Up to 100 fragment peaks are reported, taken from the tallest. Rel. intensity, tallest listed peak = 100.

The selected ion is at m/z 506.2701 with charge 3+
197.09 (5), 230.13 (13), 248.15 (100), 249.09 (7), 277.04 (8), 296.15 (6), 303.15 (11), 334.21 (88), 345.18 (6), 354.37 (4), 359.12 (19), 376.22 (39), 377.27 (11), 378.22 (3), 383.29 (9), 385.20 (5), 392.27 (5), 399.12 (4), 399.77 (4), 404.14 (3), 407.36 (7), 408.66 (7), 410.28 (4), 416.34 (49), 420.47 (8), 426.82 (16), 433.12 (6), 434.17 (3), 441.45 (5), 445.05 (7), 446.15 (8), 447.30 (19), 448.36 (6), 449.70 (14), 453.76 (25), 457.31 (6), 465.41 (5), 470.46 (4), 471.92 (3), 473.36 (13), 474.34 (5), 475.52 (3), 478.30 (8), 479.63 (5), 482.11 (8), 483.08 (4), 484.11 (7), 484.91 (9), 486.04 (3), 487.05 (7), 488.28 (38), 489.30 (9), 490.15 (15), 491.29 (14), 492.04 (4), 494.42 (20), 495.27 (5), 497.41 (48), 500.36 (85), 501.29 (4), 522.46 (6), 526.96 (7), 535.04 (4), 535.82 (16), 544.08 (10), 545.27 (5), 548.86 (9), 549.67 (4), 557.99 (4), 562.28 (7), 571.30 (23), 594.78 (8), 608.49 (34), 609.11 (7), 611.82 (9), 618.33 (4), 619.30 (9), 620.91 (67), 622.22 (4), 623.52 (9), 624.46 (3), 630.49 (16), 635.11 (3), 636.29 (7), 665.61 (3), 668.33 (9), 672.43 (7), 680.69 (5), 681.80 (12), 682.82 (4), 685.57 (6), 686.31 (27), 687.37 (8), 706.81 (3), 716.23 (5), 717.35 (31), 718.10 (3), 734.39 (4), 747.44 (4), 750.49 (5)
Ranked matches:
  FEGRPVPDGDAK[TMT6plex] (99%)
Modifications: a TMT 6/10/11-plex tag on K12
Monoisotopic mass: 1515.7884 Da
Error: +0.0 ppm
Protein match: SH3 and PX domain-containing protein 2B (SH3PXD2B, A1X283)
Organism: Homo sapiens
Order not shown by the fragments: F1-E2, P5-V6
Fragment ions:
- 376.22: y1
- 447.30: y2
- 562.28: y3
- 619.30: y4
- 734.39: y5
- 416.34: y6++
- 620.91: y10++
- 277.04: b2
- 334.21: b3
- 490.15: b4
- 686.31: b6
- 449.70: b8++
- 478.30: b9++
- 535.82: b10++
- 571.30: b11++
- 717.35: y5-NH3
- 668.33: b6-H2O
- 383.29: b7-H2O++
- 500.36: parent-H2O+++
- 377.27: y1 isotope
- 448.36: y2 isotope
- 687.37: b6 isotope

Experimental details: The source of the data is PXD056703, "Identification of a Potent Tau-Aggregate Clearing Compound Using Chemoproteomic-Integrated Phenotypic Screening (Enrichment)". The sample analysed here came from Homo sapiens. Conditions of this sample: strain: SH-SY5Y; material: cell lysate; extract: streptavidin enrichment of probe-labelled proteins. Protein cleavage by trypsin. Run on Orbitrap Fusion Lumos, fragmented with CID. Fragment m/z values are accurate only to about 0.5.